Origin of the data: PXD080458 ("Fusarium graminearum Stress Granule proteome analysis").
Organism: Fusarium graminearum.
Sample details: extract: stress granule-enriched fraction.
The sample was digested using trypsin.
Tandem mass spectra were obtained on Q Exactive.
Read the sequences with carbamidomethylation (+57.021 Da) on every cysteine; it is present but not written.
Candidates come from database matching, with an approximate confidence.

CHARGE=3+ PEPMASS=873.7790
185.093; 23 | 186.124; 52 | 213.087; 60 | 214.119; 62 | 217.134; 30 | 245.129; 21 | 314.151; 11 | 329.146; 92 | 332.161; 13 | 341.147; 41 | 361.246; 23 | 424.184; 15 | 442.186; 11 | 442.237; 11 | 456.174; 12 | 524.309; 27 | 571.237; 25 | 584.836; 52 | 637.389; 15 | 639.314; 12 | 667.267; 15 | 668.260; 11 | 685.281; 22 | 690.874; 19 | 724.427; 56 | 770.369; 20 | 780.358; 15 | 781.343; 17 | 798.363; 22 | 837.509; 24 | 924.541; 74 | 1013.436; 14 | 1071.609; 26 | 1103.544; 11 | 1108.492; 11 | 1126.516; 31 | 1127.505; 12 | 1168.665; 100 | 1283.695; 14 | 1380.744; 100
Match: NVDIPDQTEGGLPDPFSISIYTLK (99%)
Error: +1.4 ppm
Share of listed intensity explained: 79%
Cleavages seen: 12 of 23
Measured neutral mass: 2618.315 Da
Residues whose order the peaks leave open: N1-V2, I4-L12, T22-K24
What each peak is: 185.093 = int(PD-CO), 186.124 = a2, 213.087 = int(PD), 214.119 = b2, 217.134 = int(PF-CO), 245.129 = int(PF), 314.151 = int(PFS-H2O), 329.146 = b3, 332.161 = int(PFS), 341.147 = int(PDQ), 361.246 = y3, 524.309 = y4, 571.237 = int(PDQTE), 584.836 = y10++, 637.389 = y5, 690.874 = y12++, 724.427 = y6, 837.509 = y7, 924.541 = y8, 1071.609 = y9, 1108.492 = b11-H2O, 1168.665 = y10, 1283.695 = y11, 1380.744 = y12